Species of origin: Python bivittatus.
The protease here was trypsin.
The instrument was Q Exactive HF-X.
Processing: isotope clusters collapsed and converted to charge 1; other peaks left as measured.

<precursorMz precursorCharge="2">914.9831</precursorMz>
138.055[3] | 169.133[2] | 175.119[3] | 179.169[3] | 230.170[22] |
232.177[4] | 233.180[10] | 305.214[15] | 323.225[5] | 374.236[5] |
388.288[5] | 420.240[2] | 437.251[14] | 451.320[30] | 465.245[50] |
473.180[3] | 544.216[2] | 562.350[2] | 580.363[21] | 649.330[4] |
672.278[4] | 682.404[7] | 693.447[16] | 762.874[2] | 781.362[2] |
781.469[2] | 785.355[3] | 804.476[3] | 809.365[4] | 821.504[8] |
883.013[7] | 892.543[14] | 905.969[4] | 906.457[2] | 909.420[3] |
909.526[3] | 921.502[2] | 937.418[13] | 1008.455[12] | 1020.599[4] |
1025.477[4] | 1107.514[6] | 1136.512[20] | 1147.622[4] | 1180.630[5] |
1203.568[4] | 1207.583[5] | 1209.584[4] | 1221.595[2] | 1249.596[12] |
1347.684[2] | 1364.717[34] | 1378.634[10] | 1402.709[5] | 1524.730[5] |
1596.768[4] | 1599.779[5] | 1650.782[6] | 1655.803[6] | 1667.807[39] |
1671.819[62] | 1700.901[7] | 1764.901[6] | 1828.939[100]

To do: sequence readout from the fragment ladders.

Charge 2+ and m/z 914.9831 put the neutral mass of the precursor at 1827.952 Da.

We read the y series from the C-terminus, starting from water plus a proton (19.018):
y1 451.320: +432.302 = K(+304.21)
y2 580.363: +129.043 = E
y3 693.447: +113.084 = L/I
y4 821.504: +128.057 = Q
y5 892.543: +71.039 = A
y6 1020.599: +128.056 = Q
y7 1180.630: +160.031 = C(+57.02)
y9 1364.717: +184.087 = a gap that could be P + S
End of the y ladder to MH+: 464.24 = C(+57.02) with the terminal +304.21

b series (read from the N-terminus; start 1.007, a proton):
b1 465.245: +464.238 = C(+57.02) with the terminal +304.21
b3 649.330: +184.085 = a gap that could be P + S
b4 809.365: +160.035 = C(+57.02)
b5 937.418: +128.053 = Q
b6 1008.455: +71.037 = A
b7 1136.512: +128.057 = Q
b8 1249.596: +113.084 = L/I
b9 1378.634: +129.038 = E
From the last b ion up to MH+ less water: 432.31 = K(+304.21)

These singly charged ions give only part of the sequence: (tmtpro)-C(cam)[184.085 Da]C(cam)QAQLEK(tmtpro). Leu and Ile weigh the same, so both are written L.

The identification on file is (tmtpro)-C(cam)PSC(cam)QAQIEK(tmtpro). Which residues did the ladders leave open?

184.085 Da is PS, whose residues add up to 184.085.
Whole peptide: calculated 1827.947 Da, measured 1827.952.

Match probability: 0.99
Assignments:
* 305.214 = whole tag
* 437.251 = a1
* 451.320 = y1
* 465.245 = b1
* 473.180 = int. PSC(cam)Q
* 544.216 = int. PSC(cam)QA
* 562.350 = y2-H2O
* 580.363 = y2
* 649.330 = b3
* 672.278 = int. PSC(cam)QAQ
* 693.447 = y3
* 781.362 = a4
* 804.476 = y4-NH3
* 809.365 = b4
* 821.504 = y4
* 892.543 = y5
* 905.969 = precursor-H2O++
* 909.420 = a5
* 937.418 = b5
* 1008.455 = b6
* 1020.599 = y6
* 1136.512 = b7
* 1180.630 = y7
* 1221.595 = a8
* 1249.596 = b8
* 1347.684 = y9-NH3
* 1364.717 = y9
* 1378.634 = b9